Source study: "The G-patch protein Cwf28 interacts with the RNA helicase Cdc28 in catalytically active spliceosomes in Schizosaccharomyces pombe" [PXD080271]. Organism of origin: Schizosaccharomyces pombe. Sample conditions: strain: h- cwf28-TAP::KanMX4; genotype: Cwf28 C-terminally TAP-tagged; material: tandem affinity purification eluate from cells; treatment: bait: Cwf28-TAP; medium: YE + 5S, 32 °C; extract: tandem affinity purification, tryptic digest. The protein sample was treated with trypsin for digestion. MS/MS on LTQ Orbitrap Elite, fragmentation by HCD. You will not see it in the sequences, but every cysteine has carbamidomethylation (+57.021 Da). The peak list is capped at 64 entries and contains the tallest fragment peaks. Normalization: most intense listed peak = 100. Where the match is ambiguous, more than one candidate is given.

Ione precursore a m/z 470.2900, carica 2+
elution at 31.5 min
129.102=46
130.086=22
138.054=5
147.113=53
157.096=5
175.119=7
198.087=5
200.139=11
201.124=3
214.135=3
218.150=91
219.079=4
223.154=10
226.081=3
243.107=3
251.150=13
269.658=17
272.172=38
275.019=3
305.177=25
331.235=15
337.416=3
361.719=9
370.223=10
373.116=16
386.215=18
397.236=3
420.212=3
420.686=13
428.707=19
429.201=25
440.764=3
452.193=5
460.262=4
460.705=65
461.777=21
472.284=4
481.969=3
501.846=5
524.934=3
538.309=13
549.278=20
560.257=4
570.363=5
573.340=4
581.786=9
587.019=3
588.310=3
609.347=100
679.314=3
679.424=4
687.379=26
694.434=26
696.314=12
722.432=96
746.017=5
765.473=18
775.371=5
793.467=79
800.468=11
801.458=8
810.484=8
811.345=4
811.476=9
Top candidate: RVNPAAIAK
How sure: 98%
Not ruled out: none
PTMs: none; Molecular formula: C41H74N14O11; Calculated monoisotopic mass: 938.5661 Da; Precursor mass error: -0.7 ppm; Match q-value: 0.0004; Protein's organism: Schizosaccharomyces pombe; Neutral mass: 938.565 Da
Peaks accounted for: y(1)-H2O at 129.102, y(1)-NH3 at 130.086, y(1) at 147.113, y(2)-H2O at 200.139, y(2)-NH3 at 201.124, y(2) at 218.150, b(5)++ at 269.658, b(6)++ at 305.177, y(3) at 331.235, b(7)++ at 361.719, b(3) at 370.223, b(8)++ at 397.236, precursor-NH3++ at 461.777, b(5) at 538.309, y(6) at 570.363, b(6) at 609.347, a(7) at 694.434, b(7) at 722.432, a(8) at 765.473, b(8) at 793.467